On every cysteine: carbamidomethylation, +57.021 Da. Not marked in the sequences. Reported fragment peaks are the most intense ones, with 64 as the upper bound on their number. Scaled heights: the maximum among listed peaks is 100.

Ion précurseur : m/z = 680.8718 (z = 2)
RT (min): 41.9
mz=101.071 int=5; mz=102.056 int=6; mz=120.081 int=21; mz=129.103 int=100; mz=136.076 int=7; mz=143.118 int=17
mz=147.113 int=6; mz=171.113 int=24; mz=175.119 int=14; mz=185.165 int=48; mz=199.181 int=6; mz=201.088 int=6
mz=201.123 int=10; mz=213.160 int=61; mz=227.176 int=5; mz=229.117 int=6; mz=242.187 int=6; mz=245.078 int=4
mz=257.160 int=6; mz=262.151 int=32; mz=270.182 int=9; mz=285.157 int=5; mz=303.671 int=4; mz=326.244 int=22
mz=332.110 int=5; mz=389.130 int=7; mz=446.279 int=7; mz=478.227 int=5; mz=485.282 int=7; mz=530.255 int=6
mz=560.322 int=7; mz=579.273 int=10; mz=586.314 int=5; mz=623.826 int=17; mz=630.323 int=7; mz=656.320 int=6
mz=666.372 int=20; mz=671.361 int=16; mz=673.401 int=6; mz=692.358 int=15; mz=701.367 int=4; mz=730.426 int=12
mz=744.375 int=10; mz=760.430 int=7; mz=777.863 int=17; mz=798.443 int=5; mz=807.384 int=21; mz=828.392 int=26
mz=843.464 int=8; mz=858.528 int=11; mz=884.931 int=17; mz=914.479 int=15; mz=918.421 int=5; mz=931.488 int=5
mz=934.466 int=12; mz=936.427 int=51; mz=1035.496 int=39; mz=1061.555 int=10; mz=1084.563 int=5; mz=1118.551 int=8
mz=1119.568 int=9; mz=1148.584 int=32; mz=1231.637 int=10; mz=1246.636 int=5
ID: VLLVEDLTTDSR, probability 99%
Modified residues: none | Formula: C58H101N15O22 | Monoisotopic mass: 1359.7246 Da | Residues the ladder does not order: V1-L2, T9-D10
Fragment ions:
102.056: imm(E)
175.119: y1
185.165: a2
213.160: b2
262.151: y2
326.244: b3
478.227: y4
579.273: y5
692.358: y6
807.384: y7
918.421: y8-H2O
936.427: y8
1035.496: y9
1148.584: y10

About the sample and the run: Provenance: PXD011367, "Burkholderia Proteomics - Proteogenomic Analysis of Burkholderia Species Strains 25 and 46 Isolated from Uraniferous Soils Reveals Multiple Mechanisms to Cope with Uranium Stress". In terms of species, the sample is from Burkholderia sp. H5.7(2011). Sample details: strain: SRS-46; genome: SAMN08567954; material: cells; treatment: uranyl nitrate; dose: 1000 µM uranium; time: 1 day; medium: 4 M medium with 0.04% yeast extract. The proteins were cleaved with trypsin. Mass spectrometer: Q Exactive.